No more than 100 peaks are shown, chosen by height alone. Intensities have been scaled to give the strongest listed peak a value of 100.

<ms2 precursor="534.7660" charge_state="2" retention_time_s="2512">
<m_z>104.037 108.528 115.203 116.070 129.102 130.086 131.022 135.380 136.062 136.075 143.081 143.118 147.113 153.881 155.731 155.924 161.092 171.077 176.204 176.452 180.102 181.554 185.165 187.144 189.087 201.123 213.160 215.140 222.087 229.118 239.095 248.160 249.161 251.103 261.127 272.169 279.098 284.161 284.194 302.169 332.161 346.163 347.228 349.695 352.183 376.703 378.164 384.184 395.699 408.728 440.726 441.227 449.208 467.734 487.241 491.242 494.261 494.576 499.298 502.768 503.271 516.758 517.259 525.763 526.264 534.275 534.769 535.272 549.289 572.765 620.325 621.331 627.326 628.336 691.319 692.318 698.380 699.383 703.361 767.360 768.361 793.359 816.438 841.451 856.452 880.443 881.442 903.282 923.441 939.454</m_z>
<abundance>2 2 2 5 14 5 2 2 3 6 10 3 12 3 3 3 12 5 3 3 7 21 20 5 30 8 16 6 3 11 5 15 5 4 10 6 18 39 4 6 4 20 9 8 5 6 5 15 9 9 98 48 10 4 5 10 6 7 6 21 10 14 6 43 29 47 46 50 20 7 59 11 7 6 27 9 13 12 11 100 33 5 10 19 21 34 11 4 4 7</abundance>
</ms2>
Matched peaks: 147.113 is y(1)+, 248.160 is y(2)+, 347.228 is y(3)+, 549.289 is y(5)+, 620.325 is y(6)+, 767.360 is y(7)+, 384.184 is y(7)++, 880.443 is y(8)+, 440.726 is y(8)++, 189.087 is b(2)+, 302.169 is b(3)+, 449.208 is b(4)+, 129.102 is y(1)-H2O+, 130.086 is y(1)-NH3+, 703.361 is y(7)-CH4SO+, 352.183 is y(7)-CH4SO++, 408.728 is y(8)-CH4SO++, 171.077 is b(2)-H2O+, 284.161 is b(3)-H2O+, 161.092 is a(2)+, 502.768 is precursor-CH4SO++, 525.763 is precursor-H2O++, 534.769 is precursor++, 187.144 is int(TI-CO), 201.123 is int(VT), 215.140 is int(TI), 261.127 is int(IM(+15.99)), 332.161 is int(IM(+15.99)A), 249.161 is y(2)+ isotope, 441.227 is y(8)++ isotope, 503.271 is precursor-CH4SO++ isotope, 526.264 is precursor-H2O++ isotope, 535.272 is precursor++ isotope, 621.331 is y(6)+ isotope, 768.361 is y(7)+ isotope, 881.442 is y(8)+ isotope
What it could be: {"STIM(+15.99)ASDVTK": 0.99}
Matched intensity: 64%
Cleavages seen: 7 of 9
From protein: E3 ubiquitin-protein ligase RNF213 (Rnf213, E9Q555)
Location: 3407-3416
Protein's organism: Mus musculus
Neutral mass: 1067.517 Da

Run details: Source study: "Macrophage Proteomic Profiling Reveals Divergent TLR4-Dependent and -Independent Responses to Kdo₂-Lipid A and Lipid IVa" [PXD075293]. Taxonomy: Mus musculus. Experimental condition: strain: immortalized bone-marrow-derived macrophages (iBMDM); material: cells; genotype: wild type; treatment: Pam3CSK4 priming then transfected Kdo2-lipid A (double stimulation); time: 6 h priming then 24 h transfection. The protease used was trypsin. MS2 spectra: HCD, acquired on LTQ Orbitrap Elite.